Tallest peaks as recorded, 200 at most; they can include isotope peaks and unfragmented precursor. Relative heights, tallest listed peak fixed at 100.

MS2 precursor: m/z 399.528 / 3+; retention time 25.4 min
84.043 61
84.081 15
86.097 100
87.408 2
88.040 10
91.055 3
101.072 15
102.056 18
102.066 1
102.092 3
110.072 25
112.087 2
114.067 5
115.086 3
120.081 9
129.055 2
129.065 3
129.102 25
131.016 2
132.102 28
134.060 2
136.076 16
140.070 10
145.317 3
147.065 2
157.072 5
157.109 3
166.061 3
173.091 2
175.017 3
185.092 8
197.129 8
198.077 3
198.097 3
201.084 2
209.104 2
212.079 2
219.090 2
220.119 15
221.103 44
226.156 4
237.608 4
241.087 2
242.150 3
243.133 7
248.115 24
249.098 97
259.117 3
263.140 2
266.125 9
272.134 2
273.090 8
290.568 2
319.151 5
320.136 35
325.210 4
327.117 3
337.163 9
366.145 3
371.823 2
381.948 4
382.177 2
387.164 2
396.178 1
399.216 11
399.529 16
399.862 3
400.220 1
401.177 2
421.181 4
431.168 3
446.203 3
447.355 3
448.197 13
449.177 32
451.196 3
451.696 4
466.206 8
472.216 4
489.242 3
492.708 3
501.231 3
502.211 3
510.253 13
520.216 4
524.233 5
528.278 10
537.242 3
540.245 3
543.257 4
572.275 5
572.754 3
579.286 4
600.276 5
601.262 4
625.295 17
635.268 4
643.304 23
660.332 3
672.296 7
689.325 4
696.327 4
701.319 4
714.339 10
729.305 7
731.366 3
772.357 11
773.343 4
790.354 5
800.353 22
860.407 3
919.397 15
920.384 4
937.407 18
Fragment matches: {"84.043": "imm. E-H2O", "86.097": "imm. L/I", "88.040": "imm. D", "101.072": "a1", "102.056": "imm. E", "110.072": "imm. H", "112.087": "imm. R-NH3", "132.102": "y1", "209.104": "internal HA", "242.150": "y2-H2O", "243.133": "y2-NH3", "248.115": "b2-H2O", "249.098": "b2-NH3", "266.125": "b2", "272.134": "internal DR", "319.151": "b3-H2O", "320.136": "b3-NH3", "337.163": "b3", "396.178": "b7-NH3²⁺", "399.529": "prec³⁺", "399.862": "prec³⁺+i", "401.177": "internal DRE", "448.197": "b4-H2O", "449.177": "b4-NH3", "466.206": "b4", "472.216": "internal EADR", "520.216": "b5-NH3", "524.233": "b9-H2O²⁺", "528.278": "y4-NH3", "537.242": "b5", "643.304": "y5-NH3", "660.332": "y5", "714.339": "y6-NH3", "731.366": "y6", "790.354": "b7-H2O", "860.407": "y7", "919.397": "b8-H2O", "920.384": "b8-NH3", "937.407": "b8"}
Interpretation: QHAEADREQL
P(correct): 0.99
Close rivals: n/a
Modifications: none | Molecular formula: C48H77N17O19 | Share of listed intensity explained: 60% | Bonds covered: 6 of 9 | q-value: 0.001 | Observed mass: 1195.562 Da

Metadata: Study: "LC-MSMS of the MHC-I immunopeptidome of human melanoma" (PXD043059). Sample: Homo sapiens. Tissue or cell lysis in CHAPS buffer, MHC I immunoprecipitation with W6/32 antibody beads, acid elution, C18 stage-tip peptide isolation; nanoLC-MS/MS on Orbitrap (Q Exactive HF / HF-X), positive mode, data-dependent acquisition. Conditions of this sample: extract: MHC class I immunoprecipitated peptides. The samples were not digested with a protease.